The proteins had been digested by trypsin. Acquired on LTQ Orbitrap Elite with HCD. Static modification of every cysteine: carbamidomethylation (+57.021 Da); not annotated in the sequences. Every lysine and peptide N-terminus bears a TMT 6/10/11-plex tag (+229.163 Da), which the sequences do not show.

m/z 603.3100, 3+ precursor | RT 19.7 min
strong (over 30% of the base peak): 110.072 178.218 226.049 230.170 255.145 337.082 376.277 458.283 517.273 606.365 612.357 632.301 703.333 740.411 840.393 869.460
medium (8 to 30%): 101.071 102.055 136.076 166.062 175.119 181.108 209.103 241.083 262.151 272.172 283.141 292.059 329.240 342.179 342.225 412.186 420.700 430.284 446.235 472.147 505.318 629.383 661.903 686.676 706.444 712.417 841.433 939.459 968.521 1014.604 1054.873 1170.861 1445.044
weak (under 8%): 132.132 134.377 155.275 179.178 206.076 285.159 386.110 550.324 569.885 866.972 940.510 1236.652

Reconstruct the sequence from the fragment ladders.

The precursor appears at m/z 603.3100 with charge 3+; its neutral mass is 1806.908 Da.

We read the y series from the C-terminus, starting from water plus a proton (19.018):
y1 175.119: +156.101 = R
y2 272.172: +97.053 = P
y4 446.235: +174.063 = a gap consistent with S + S
y5 517.273: +71.038 = A
y6 632.301: +115.028 = D
y7 703.333: +71.032 = A
y8 840.393: +137.060 = H
y9 939.459: +99.066 = V
MH+ exceeds the last y ion by 868.46, corresponding to a stretch that the mass alone does not identify

b ions: N-terminus first, starting mass one proton (1.007):
b1 329.240: +328.233 = V with the terminal +229.16
b2 458.283: +129.043 = E
b4 612.357: +154.074 = perhaps G + P (order unknown)
b5 740.411: +128.054 = Q
b6 869.460: +129.049 = E
b7 968.521: +99.061 = V

What the steps support is VE{154.074}QEVHADA{174.063}PR; they leave the rest open.

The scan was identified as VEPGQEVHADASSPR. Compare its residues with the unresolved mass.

PG accounts for the 154.074 gap (calc. 154.074).
SS accounts for the 174.063 gap (calc. 174.064).
Peptide mass: 1806.906 Da (calculated).

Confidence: very high
Ions assigned: Imm-H = 110.072 | b2 = 458.283 | b6 = 869.460 | y7 = 703.333 | y5 = 517.273 | y8 = 840.393 | b5 = 740.411 | y6 = 632.301 | y2-17 = 255.145 | b4 = 612.357 | tag ion = 230.170 | b1 = 329.240 | b7 = 968.521 | y8^2 = 420.700 | int(HA) = 209.103 | y1 = 175.119 | a5 = 712.417 | y2 = 272.172 | a2 = 430.284 | int(PGQ) = 283.141 | Imm-E = 102.055 | Imm-Q = 101.071 | y9 = 939.459 | y4 = 446.235 | int(HA-28) = 181.108 | y3-17 = 342.179 | y8-17^2 = 412.186